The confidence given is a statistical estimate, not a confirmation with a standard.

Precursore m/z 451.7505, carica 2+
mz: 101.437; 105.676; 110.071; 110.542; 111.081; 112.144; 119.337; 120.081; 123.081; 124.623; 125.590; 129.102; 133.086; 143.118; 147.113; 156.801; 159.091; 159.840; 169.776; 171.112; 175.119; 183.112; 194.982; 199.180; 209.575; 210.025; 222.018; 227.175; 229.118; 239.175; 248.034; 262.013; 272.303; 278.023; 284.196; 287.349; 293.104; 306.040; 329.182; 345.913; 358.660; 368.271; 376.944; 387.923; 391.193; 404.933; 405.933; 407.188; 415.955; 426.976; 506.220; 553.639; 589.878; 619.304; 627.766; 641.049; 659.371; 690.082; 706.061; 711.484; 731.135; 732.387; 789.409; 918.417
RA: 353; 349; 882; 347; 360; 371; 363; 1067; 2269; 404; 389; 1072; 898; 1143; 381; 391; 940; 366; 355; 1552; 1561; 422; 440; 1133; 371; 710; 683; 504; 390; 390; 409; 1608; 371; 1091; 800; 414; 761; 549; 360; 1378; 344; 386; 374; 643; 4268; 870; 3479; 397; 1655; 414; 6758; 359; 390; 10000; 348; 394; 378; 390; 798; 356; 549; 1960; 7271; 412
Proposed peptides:
1. LGIIDSER - 99%
PTMs: none
Molecular formula: C38H67N11O14
Precursor mass error: -0.5 ppm
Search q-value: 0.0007
Source protein: Serine--tRNA ligase (serS, P73201)
Residues: 155-162
Taxon: Synechocystis sp.
Residues whose order the peaks leave open: S6-E7
Peak annotations: y1 at 175.119, y3 at 391.193, y4 at 506.220, y5 at 619.304, y6 at 732.387, y7 at 789.409, b2 at 171.112, b3 at 284.196, a2 at 143.118, internal II-28 at 199.180, internal II at 227.175, internal ID at 229.118

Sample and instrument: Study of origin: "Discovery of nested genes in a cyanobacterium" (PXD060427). Sampled organism(s): Synechocystis sp. PCC 6803. Recorded for this sample: strain: PCC 6803 wild type; material: cells; genotype: wild type carrying rhamnose-inducible FLAG-tagged protein plasmid; medium: CD medium, high-density cultivation; time: 24 h after rhamnose induction; extract: anti-FLAG co-immunoprecipitation eluate. Protein cleavage by trypsin. Instrument: Q Exactive HF. The peak lists were processed by MaxQuant, which moves fragments of known charge to their 1+ m/z.